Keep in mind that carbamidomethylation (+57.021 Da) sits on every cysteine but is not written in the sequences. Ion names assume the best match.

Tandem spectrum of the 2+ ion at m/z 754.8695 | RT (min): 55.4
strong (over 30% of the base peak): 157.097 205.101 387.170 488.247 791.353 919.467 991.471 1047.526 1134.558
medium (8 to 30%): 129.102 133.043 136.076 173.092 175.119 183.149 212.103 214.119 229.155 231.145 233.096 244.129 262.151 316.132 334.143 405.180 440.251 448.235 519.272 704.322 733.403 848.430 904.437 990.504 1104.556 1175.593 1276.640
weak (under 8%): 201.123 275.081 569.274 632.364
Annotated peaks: 175.119: y1 +R, 262.151: y2 +S, 488.247: y4 +PE, 704.322: y6 +TD, 791.353: y7 +S, 904.437: y8 +L, 991.471: y9 +S, 1104.556: y10 +I, 1175.593: y11 +A, 1276.640: y12 +T, 233.096: b2 +TM, 334.143: b3 +T, 405.180: b4 +A, 316.132: b3-H2O, 387.170: b4-H2O, 205.101: a2, 173.092: internal TA, 201.123: internal IS
Proposed sequence: TMTAISLSTDPESR
Estimated probability: 0.99
Mods: none; Molecular formula: C61H105N17O25S; Measured neutral mass: 1507.724 Da; Stretches of unproven order: T1-M2, T9-D10, P11-E12

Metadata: In terms of species, the sample is from Sporothrix sp. Digest: trypsin. Instrument used: Orbitrap Exploris 480. Fragmentation used: HCD.